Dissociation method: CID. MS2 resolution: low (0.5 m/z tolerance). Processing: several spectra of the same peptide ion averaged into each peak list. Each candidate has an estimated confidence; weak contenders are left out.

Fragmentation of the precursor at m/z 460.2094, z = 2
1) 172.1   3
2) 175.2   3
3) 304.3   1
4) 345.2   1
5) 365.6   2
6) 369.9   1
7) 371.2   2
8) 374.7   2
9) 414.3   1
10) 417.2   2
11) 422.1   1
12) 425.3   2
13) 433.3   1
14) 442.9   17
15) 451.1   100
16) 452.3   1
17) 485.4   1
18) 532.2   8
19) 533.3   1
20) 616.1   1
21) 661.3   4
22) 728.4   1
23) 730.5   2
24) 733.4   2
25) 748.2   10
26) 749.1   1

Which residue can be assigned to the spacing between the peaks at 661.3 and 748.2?
It works out to 86.9, which fits serine (S) (residue mass 87.0).

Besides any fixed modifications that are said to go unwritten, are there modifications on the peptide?
No, nothing to report.

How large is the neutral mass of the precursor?
Neutral mass = 2 × (m/z − 1.00728) = 918.404 Da.

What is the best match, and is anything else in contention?
GNSEDLER
Confidence: 99%

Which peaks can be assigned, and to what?
b2 at 172.1, y1 at 175.2, y6-18^2+ at 365.6, b4-17 at 371.2, p-18^2+ at 451.1, y4 at 532.2, y4 isotope at 533.3, y5 at 661.3, y6-18 at 730.5, y6 at 748.2, y6 isotope at 749.1

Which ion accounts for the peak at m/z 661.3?
For m/z 661.3, the assignment is y5: the last 5 residues (EDLER), charge 1+.

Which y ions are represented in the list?
y1, y4, y5 and y6.

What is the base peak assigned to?
The peak at m/z 451.1 comes from p-18^2+, that is, the whole peptide after loss of water.